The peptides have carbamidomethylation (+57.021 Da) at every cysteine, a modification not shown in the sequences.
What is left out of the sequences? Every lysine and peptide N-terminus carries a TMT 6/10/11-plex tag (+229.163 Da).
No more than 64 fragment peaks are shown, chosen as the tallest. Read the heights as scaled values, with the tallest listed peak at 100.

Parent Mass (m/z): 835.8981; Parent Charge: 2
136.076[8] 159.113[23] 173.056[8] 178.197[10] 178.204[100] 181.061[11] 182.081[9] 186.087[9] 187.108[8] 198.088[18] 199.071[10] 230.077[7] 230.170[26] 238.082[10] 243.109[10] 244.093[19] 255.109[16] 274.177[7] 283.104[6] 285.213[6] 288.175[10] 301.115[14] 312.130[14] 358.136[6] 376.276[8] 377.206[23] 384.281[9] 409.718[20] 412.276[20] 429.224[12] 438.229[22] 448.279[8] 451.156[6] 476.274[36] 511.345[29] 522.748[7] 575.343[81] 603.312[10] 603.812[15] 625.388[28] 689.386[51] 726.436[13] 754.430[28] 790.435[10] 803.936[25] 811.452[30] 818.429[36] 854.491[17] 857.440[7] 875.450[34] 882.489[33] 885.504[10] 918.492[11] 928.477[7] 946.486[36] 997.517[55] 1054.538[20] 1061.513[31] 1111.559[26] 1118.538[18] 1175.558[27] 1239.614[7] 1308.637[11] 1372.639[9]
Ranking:
  M(ox)VVNEGADGGQSVY (0.99)
Mods: oxidation on M1; Molecular formula: C67[13C]4H112N17[15N]O26S; Share of listed intensity explained: 64%; Source protein: Adenosine 5'-monophosphoramidase HINT1 (Hint1, P70349); Protein positions: 96-109; Order not fixed by the main ion series: Q11-V13
Peak annotations: 136.08 [Y immonium] | 182.08 [y1] | 230.08 [int. DGG] | 230.17 [tag ion] | 243.11 [int. GGQ] | 244.09 [int. GAD] | 283.10 [int. NEG-H2O] | 301.12 [int. NEG] | 358.14 [int. DGGQ] | 377.21 [b1] | 412.28 [b2-CH4SO] | 448.28 [a2] | 476.27 [b2] | 511.35 [b3-CH4SO] | 575.34 [b3] | 625.39 [b4-CH4SO] | 689.39 [b4] | 754.43 [b5-CH4SO] | 790.44 [a5] | 811.45 [b6-CH4SO] | 818.43 [b5] | 857.44 [b6-H2O] | 875.45 [b6] | 882.49 [b7-CH4SO] | 918.49 [a7] | 928.48 [b7-H2O] | 946.49 [b7] | 997.52 [b8-CH4SO] | 1054.54 [b9-CH4SO] | 1061.51 [b8] | 1111.56 [b10-CH4SO] | 1118.54 [b9] | 1175.56 [b10] | 1239.61 [b11-CH4SO] | 1372.64 [b12-H2O]

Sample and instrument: Organism of origin: Mus musculus. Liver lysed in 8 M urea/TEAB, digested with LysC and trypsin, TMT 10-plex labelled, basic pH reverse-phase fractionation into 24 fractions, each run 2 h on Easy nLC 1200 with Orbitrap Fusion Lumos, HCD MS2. Sample details: run type: fraction series; material: liver; genotype: Hlcs floxed; time: 24 h fasted; tmt mix: eGFP-injected control and iCre-injected Hlcs liver knockout; fraction: 7. The protease here was trypsin. Acquisition details: instrument Orbitrap Fusion Lumos, fragmentation HCD.